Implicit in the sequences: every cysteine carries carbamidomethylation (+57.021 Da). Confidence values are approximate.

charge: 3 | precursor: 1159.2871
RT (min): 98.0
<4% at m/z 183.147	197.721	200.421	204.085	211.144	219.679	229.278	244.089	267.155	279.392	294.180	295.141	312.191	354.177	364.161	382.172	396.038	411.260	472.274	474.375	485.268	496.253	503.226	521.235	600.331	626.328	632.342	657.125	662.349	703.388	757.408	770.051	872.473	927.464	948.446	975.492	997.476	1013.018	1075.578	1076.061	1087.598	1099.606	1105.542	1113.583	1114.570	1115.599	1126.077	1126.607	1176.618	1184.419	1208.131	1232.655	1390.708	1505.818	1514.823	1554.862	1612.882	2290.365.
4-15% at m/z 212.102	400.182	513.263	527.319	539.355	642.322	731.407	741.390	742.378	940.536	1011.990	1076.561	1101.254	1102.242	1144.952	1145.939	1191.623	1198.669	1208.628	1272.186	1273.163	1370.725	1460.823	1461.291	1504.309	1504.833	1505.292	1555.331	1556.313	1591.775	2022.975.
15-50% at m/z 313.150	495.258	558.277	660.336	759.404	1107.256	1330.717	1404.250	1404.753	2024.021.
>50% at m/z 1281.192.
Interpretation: [Carbamyl]-IPNTSLFVPLTVKPQGPSADGDVGAELTRPLDK, 0.90
Calculated monoisotopic mass: 3474.8358 Da; Error: +1.0 ppm; Intensity explained: 53%; From protein: ATP-dependent RNA helicase SUPV3L1, mitochondrial (SUPV3L1, Q8IYB8); Organism: Homo sapiens; Order not fixed by the main ion series: P2-N3, S5-L6, L10-V12, P14-D20, G21-D22, G24-R29, P30-K33
Identified fragments: 1281.19 (y25^2), 1107.26 (y32^3), 1404.75 (y27^2 iso1), 1330.72 (y26^2), 660.34 (int PNTSLF), 1404.25 (y27^2), 313.15 (int PNT), 2022.98 (y20), 1370.73 (y13), 1011.99 (y20^2), 1208.63 (b24-H2O^2), 400.18 (int PNTS), 539.36 (int PLTVK), 1504.31 (y29^2), 513.26 (int PNTSL), 1198.67 (y11), 1076.56 (y21^2 iso1), 1272.19 (y25-H2O^2), 1076.06 (y21^2), 312.19 (int PLT), 411.26 (int VPLT), 1099.61 (y10), 1232.66 (y24^2), 1554.86 (y30^2), 294.18 (int PLT-H2O), 295.14 (int PNT-H2O), 472.27 (y4)

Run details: This one is from Homo sapiens. Recorded for this sample: strain: NB4; material: cells; medium: RPMI-1640; method: label-free nanoLC-MS/MS, Q Exactive, Top10 HCD. Proteolysis was carried out with trypsin. Fragmented using HCD.